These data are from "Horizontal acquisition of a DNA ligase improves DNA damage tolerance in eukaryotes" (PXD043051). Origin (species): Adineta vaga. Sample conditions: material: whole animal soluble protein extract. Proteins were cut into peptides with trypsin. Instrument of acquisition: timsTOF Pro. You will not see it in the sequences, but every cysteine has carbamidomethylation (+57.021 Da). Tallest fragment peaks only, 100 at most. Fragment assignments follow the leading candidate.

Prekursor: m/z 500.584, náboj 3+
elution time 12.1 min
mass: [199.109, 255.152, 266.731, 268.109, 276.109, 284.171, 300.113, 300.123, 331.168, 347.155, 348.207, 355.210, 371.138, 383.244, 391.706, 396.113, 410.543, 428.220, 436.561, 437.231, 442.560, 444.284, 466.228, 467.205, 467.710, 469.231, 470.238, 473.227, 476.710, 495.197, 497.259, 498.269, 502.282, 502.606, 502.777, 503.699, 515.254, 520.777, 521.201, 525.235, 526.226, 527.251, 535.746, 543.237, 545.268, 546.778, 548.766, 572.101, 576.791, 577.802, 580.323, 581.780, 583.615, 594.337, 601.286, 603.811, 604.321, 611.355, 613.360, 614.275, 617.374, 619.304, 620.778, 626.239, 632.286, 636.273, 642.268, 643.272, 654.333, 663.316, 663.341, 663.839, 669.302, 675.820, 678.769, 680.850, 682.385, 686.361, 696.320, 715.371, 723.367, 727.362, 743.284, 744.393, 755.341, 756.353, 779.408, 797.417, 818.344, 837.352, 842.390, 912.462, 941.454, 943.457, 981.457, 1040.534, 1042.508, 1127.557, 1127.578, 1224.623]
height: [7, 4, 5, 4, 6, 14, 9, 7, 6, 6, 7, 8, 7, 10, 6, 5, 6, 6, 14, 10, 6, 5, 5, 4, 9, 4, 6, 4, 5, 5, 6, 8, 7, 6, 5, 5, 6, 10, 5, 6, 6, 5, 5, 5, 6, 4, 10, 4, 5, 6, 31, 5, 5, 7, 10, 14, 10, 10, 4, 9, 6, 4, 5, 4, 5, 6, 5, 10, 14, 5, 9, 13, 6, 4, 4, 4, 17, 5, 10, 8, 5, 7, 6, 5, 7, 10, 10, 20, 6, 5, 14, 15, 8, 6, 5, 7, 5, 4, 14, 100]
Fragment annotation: 284.17 (y2) | 383.24 (y3) | 498.27 (y4) | 611.36 (y5) | 682.39 (y6) | 797.42 (y7) | 1040.53 (y9) | 520.78 (y9(2+)) | 1127.58 (y10) | 1224.62 (y11) | 663.34 (y12(2+)) | 442.56 (y12(3+)) | 818.34 (b8) | 779.41 (y7-18) | 603.81 (y11-18(2+)) | 654.33 (y12-18(2+)) | 300.12 (int. PSD) | 614.28 (int. PSDKDA) | 663.84 (y12(2+) iso1)
Peptide candidates:
1. SSTPSDKDALDVHK, 99%
Elemental formula: C62H102N18O25; Calculated mass: 1498.7264 Da; Matched intensity: 36%; Bonds covered: 10 of 13; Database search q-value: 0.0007